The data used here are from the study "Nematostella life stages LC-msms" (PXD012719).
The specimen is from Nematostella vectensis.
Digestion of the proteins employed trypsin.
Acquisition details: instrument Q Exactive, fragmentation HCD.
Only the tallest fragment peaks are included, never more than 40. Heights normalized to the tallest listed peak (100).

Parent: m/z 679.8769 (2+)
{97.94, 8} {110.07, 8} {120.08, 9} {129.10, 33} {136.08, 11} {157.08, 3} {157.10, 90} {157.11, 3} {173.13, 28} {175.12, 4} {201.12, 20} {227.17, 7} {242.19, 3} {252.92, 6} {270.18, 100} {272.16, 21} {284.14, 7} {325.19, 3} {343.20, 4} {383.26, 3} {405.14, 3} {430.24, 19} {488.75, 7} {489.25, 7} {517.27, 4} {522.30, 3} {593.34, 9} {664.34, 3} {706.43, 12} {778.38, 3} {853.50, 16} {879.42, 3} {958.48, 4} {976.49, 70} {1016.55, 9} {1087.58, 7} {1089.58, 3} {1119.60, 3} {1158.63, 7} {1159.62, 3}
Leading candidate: [+43.0058]-ILIPTNFSPWK [fairly confident, 90%]
Elemental formula: C66H99N15O16 | Theoretical neutral mass: 1357.7394 Da | Precursor error: -0.1 ppm | Cleavages seen: 7 of 10 | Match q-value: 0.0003 | Neutral mass: 1357.739 Da | Residues the ladder does not order: P4-T5, P9-K11
Fragment annotation: Imm-F = 120.08; a1 = 129.10; b1 = 157.10; int(LI) = 227.17; a2 = 242.19; b2 = 270.18; int(PW) = 284.14; b3 = 383.26; y3 = 430.24; y8 2+ = 488.75; y8 2+ 13C = 489.25; y4 = 517.27; y5 = 664.34; y6 = 778.38; y8-H2O = 958.48; y8 = 976.49; y9 = 1089.58